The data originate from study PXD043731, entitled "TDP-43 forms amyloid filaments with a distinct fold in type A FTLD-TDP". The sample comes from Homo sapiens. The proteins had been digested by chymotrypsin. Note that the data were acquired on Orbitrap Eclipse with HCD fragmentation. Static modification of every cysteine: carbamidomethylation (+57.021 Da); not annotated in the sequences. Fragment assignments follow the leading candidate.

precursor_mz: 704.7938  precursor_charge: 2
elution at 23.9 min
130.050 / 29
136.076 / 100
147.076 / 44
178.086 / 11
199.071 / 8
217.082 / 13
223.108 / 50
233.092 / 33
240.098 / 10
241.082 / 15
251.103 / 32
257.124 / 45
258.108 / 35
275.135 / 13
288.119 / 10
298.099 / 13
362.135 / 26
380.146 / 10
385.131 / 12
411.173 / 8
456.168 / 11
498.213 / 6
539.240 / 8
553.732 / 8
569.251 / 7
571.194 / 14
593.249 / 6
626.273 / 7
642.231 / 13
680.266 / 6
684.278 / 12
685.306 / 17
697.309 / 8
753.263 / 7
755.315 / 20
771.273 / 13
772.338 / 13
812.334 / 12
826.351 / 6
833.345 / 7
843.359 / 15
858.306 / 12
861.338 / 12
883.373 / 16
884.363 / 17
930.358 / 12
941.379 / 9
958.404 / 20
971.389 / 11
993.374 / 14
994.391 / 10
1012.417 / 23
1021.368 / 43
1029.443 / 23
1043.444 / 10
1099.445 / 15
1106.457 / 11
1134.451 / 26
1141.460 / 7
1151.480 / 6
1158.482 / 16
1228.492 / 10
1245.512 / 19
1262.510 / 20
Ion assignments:
m/z 147.076: y1 +Q
m/z 275.135: y2 +Q
m/z 685.306: y5 +HCI
m/z 772.338: y6 +S
m/z 958.404: y8 +DA
m/z 1029.443: y9 +A
m/z 1158.482: y10 +E
m/z 1245.512: y11 +S
m/z 251.103: b2 +YS
m/z 380.146: b3 +E
m/z 861.338: b8
m/z 1021.368: b9 +C
m/z 1134.451: b10 +I
m/z 1262.510: b11 +Q
m/z 130.050: y1-NH3
m/z 257.124: y2-H2O
m/z 258.108: y2-NH3
m/z 755.315: y6-NH3
m/z 826.351: y7-NH3
m/z 941.379: y8-NH3
m/z 1012.417: y9-NH3
m/z 1141.460: y10-NH3
m/z 1228.492: y11-NH3
m/z 233.092: b2-H2O
m/z 362.135: b3-H2O
m/z 223.108: a2
m/z 833.345: a8
m/z 993.374: a9
m/z 1106.457: a10
m/z 199.071: internal SE-H2O
m/z 217.082: internal SE
m/z 288.119: internal SEA
m/z 298.099: internal HC
m/z 385.131: internal SHC
m/z 456.168: internal ASHC
m/z 498.213: internal SHCI
m/z 539.240: internal HCIQ
m/z 136.076: immonium Y
Rank 1: YSEADASHCIQQ
Reliability: confident, 99%
Alternative assignments: -
Elemental formula: C57H85N17O23S
Theoretical neutral mass: 1407.5725 Da
Mass error: +0.4 ppm
Backbone bonds with an ion: 10 of 11